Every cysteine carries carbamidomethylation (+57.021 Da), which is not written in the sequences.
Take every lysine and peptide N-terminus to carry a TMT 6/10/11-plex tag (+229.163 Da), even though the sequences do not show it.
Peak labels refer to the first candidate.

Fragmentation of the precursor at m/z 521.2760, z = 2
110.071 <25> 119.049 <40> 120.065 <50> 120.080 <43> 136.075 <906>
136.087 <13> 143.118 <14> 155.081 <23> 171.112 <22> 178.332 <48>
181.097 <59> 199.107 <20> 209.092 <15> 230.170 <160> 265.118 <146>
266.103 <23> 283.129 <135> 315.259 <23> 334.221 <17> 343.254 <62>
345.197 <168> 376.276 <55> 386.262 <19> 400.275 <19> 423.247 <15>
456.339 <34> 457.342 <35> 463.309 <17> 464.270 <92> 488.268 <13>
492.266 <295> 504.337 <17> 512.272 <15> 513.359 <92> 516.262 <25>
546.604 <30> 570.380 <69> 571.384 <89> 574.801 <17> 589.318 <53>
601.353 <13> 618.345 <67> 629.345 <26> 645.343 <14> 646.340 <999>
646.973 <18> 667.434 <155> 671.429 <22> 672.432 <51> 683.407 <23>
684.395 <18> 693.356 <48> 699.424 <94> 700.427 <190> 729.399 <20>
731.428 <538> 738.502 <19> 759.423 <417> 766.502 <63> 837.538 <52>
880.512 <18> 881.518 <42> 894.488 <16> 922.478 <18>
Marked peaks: y1 (120.065) | imm(F) (120.080) | imm(Y) (136.075) | internal GI-CO (143.118) | internal PG (155.081) | internal GI (171.112) | tag ion (230.170) | y2-H2O (265.118) | y2 (283.129) | b1 (345.197) | a2 (464.270) | b2 (492.266) | precursor-H2O++ (512.272) | b3 (589.318) | a4 (618.345) | b4 (646.340) | a5 (731.428) | b5 (759.423) | a6 (894.488) | b6 (922.478)
Interpretation: DFPGIYT (prob. 98%)
Chemical formula: C47[13C]4H73N8[15N]O14; Calculated monoisotopic mass: 1040.5382 Da; Share of listed intensity explained: 70%; Protein: COP9 signalosome complex subunit 8 (COPS8, Q99627); Residues: 85-91; Species: Homo sapiens; Observed mass: 1040.537 Da; Peptide ends: one end was not made by the enzyme

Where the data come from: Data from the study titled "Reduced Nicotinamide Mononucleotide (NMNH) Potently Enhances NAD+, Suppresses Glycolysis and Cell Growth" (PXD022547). Derived from Homo sapiens. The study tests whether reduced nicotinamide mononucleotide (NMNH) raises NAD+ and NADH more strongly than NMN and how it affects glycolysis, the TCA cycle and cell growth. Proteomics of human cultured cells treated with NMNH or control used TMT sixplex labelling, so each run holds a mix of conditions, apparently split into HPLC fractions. enzyme=trypsin. Spectra were recorded on Orbitrap Fusion Lumos using HCD fragmentation.